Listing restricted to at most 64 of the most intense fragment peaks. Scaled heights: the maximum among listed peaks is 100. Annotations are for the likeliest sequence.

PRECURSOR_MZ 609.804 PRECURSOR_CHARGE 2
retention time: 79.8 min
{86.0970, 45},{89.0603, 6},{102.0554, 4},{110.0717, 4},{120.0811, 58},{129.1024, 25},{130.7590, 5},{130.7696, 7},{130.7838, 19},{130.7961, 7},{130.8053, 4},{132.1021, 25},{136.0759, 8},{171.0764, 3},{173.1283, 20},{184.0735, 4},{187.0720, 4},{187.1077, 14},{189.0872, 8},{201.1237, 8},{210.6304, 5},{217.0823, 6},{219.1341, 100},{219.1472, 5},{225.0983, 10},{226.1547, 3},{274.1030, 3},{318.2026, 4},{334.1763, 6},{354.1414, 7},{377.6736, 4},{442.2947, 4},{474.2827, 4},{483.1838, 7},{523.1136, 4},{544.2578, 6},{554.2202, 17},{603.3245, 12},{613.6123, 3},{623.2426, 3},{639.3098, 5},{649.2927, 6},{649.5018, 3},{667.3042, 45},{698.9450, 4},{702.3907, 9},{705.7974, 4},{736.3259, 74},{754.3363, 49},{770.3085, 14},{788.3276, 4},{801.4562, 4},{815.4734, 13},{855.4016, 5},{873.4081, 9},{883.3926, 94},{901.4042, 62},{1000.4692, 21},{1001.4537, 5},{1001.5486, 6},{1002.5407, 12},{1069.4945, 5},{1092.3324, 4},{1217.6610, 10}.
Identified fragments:
- 132.1021: y1
- 219.1341: y2
- 318.2026: y3
- 225.0983: b2
- 354.1414: b3
- 483.1838: b4
- 554.2202: b5
- 667.3042: b6
- 754.3363: b7
- 377.6736: b7++
- 901.4042: b8
- 1000.4692: b9
- 544.2578: b10++
- 201.1237: y2-H2O
- 649.2927: b6-H2O
- 736.3259: b7-H2O
- 883.3926: b8-H2O
- 1069.4945: b10-H2O
- 639.3098: a6
- 873.4081: a8
- 187.1077: int VS
- 334.1763: int SFV
- 86.0970: L/I immonium
- 102.0554: E immonium
- 110.0717: H immonium
- 120.0811: F immonium
Leading candidate: SHEEALSFVSL
Chance of being right: 99%
Molecular formula: C54H83N13O19
Share of listed intensity explained: 72%
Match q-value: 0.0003
Measured neutral mass: 1217.593 Da
Order not fixed by the main ion series: S1-H2

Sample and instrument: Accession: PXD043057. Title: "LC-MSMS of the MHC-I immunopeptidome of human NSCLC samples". This one is from Homo sapiens. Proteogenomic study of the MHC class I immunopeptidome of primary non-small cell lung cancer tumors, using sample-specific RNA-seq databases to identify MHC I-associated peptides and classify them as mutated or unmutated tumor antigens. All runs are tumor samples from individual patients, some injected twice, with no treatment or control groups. Measurement was carried out with no protease digestion. Run on orbitrap.